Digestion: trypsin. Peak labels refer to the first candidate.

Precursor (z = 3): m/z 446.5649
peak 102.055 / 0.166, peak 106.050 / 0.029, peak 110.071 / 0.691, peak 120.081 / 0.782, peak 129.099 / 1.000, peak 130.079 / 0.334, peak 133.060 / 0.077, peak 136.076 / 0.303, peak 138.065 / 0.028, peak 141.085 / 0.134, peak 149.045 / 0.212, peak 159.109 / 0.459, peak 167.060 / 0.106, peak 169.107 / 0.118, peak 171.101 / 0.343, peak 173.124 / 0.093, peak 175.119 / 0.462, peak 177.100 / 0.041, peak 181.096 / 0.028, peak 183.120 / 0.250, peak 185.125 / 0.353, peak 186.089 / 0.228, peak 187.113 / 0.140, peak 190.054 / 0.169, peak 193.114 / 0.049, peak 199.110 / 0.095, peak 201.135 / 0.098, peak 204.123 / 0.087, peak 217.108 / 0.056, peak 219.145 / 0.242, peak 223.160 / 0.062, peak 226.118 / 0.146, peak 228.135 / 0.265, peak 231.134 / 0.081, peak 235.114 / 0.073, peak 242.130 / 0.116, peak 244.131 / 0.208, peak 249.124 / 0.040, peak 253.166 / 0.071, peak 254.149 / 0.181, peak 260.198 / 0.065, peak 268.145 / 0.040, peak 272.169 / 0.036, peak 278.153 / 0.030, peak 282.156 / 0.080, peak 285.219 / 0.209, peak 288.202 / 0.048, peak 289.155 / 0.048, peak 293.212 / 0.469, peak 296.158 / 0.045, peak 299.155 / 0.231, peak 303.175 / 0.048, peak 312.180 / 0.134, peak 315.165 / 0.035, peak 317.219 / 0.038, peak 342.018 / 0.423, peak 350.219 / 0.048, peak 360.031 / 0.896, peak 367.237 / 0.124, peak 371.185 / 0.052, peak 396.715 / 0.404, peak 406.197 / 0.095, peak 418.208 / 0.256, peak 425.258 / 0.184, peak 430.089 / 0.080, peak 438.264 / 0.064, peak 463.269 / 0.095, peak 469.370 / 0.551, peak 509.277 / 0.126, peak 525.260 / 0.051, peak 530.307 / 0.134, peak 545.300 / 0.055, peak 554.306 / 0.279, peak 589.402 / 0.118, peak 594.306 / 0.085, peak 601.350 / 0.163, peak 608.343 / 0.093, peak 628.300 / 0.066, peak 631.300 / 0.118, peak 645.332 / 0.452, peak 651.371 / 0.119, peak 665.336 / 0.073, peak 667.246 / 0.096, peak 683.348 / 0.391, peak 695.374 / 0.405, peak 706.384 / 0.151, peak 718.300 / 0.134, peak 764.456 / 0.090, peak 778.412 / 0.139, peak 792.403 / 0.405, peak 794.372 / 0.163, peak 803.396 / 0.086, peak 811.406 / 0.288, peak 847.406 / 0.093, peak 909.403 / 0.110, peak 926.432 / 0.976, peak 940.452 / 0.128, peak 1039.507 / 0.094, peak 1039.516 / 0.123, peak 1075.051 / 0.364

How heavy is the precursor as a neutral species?
M = (m/z − 1.00728) × 3 = 1336.673 Da.

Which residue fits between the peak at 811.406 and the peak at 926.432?
The match is aspartate (D): gap 115.026, residue mass 115.027.

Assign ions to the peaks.
926.432: y7, 110.071: immonium H, 175.119: y1, 683.348: y5, 811.406: y6, 554.306: y4, 228.135: b2, 425.258: y3, 102.055: immonium E, 794.372: y6-NH3, 312.180: y2, 509.277: b5-H2O, 1039.516: y8, 909.403: y7-NH3, 665.336: y5-H2O

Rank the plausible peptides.
LNAIDQEELHR
Est. probability: 99%